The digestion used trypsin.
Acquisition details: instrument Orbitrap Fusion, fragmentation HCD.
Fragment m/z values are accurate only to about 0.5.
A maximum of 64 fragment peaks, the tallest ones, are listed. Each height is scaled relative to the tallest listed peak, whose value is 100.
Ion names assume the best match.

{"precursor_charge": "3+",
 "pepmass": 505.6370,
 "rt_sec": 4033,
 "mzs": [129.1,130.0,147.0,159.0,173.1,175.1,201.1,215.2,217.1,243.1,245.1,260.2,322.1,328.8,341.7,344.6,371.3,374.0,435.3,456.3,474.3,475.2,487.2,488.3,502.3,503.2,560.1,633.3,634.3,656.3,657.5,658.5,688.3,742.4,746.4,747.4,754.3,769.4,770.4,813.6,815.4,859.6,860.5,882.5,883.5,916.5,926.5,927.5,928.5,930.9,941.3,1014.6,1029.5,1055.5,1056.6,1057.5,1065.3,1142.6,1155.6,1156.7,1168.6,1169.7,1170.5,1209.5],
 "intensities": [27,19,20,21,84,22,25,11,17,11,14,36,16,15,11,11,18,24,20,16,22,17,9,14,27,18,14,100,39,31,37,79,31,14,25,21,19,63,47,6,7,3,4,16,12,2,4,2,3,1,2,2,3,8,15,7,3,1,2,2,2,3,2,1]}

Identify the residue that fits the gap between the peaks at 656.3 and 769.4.
The gap amounts to 113.1; the matching residue is leucine or isoleucine (L/I) at residue mass 113.1.

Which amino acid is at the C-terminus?
Lysine (K).

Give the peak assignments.
147.0 y1 +K, 260.2 y2 +I, 502.3 y4 +LE, 633.3 y5 +M, 746.4 y6 +I, 374.0 y6^2, 859.6 y7 +L, 657.5 y11^2, 201.1 b2 +TV, 456.3 b4 +VR, 656.3 b6 +EA, 328.8 b6^2, 769.4 b7 +L, 882.5 b8 +I, 129.1 y1-H2O, 243.1 y2-NH3, 173.1 a2, 634.3 y5+i

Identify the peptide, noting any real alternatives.
TVVREALIMLEIK, probability 99%

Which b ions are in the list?
b2, b4, b6, b7 and b8.